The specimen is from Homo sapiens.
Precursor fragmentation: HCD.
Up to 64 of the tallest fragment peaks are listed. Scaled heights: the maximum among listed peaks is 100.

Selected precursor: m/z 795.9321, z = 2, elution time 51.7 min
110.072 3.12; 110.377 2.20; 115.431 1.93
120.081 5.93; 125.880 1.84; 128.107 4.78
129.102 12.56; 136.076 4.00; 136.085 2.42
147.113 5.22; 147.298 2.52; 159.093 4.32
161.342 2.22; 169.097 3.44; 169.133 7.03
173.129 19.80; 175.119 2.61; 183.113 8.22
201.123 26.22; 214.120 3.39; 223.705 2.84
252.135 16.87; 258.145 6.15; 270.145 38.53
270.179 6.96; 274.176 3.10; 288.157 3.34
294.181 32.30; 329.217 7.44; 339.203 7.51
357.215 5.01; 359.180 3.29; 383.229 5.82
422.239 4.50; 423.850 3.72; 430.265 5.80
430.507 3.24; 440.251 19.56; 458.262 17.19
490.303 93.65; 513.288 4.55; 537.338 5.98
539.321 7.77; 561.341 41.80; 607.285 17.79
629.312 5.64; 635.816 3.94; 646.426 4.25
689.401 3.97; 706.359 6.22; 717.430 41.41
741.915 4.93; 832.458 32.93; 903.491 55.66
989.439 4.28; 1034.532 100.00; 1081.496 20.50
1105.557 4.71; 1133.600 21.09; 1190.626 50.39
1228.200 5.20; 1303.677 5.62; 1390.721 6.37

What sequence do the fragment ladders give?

The neutral mass calculated from the precursor m/z 795.9321 and charge 2+ is 1589.850 Da.

With water plus a proton (19.018) as the starting point, the y ladder from the C-terminus reads:
y1 147.113: +128.095 = K
y2 294.181: +147.068 = F
y4 490.303: +196.122 = a gap that could be P + V
y5 561.341: +71.038 = A
y? 717.430: +156.089 = a gap that could be R, or G + V
y? 832.458: +115.028 = D
y? 903.491: +71.033 = A
y? 1034.532: +131.041 = M
y? 1133.600: +99.068 = V
y? 1190.626: +57.026 = G
What remains between the final y ion and the whole peptide (MH+)? 400.23 = an unresolved gap

Beginning at a proton (1.007), read the b ions from the N-terminus:
b2 201.123: +200.116 = a gap that could be L/I + S, or T + V
b3 288.157: +87.034 = S
b5 458.262: +170.105 = a gap that could be A + V, or G + L/I

Across the two ladders, b 288.157 to the complement of y 1190.626: 113.08 = L/I

These steps get as far as [gap 200.116]SLGVMAD[gap 156.089]A[gap 196.122]FK, leaving the gaps open. I and L are not distinguished.

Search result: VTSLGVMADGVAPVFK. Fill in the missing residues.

VT weighs 200.116, for the gap of 200.116.
GV weighs 156.090, for the gap of 156.089.
PV weighs 196.121, for the gap of 196.122.
The peptide's calculated mass is 1589.849 Da.

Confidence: 99%
Annotation:
- Imm-F, 120.081
- y1-H2O, 129.102
- y1, 147.113
- int. AP, 169.097
- a2, 173.129
- b2-H2O, 183.113
- b2, 201.123
- int. SLG, 258.145
- b3-H2O, 270.145
- b3, 288.157
- y2, 294.181
- int. SLGV, 357.215
- b4-H2O, 383.229
- a5, 430.265
- b5-H2O, 440.251
- b5, 458.262
- y4, 490.303
- b6-H2O, 539.321
- y5, 561.341
- y7, 717.430
- y8, 832.458
- y9, 903.491
- y10, 1034.532
- y11, 1133.600
- y12, 1190.626